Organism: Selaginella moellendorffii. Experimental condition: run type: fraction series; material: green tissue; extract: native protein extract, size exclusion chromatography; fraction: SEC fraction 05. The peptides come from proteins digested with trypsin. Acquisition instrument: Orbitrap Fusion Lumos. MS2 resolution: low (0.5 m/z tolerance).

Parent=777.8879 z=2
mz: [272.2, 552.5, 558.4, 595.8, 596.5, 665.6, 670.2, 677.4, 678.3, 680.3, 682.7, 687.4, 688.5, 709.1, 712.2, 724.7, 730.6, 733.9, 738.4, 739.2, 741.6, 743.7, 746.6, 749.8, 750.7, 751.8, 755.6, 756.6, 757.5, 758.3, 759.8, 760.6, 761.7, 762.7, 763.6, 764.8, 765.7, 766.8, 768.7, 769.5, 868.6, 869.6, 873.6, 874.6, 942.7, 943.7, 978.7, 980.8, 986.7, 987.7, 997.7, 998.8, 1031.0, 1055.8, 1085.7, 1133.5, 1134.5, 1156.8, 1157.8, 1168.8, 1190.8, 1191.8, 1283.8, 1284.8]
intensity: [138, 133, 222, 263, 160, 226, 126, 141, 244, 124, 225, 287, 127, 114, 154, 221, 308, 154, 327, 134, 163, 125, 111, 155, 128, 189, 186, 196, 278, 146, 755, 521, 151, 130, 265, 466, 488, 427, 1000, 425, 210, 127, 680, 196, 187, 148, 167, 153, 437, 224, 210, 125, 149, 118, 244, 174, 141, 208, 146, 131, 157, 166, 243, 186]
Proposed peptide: GNQVAVLWEGNDPR
Match probability: 99%
Chemical formula: C67H103N21O22 | Calculated monoisotopic mass: 1553.7587 Da | Precursor mass error: +1.7 ppm | Intensity explained: 38% | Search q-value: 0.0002
Labelled peaks:
  272.2 y2 or a3
  552.5 b6-17
  558.4 y5
  665.6 b7-17
  687.4 y6
  688.5 y6 M+1
  749.8 y13^2
  768.7 prec-18^2
  868.6 b8
  869.6 b8 M+1
  873.6 y7
  874.6 y7 M+1
  986.7 y8
  987.7 y8 M+1
  997.7 b9
  998.8 b9 M+1
  1085.7 y9
  1156.8 y10
  1157.8 y10 M+1
  1168.8 b11
  1283.8 b12
  1284.8 b12 M+1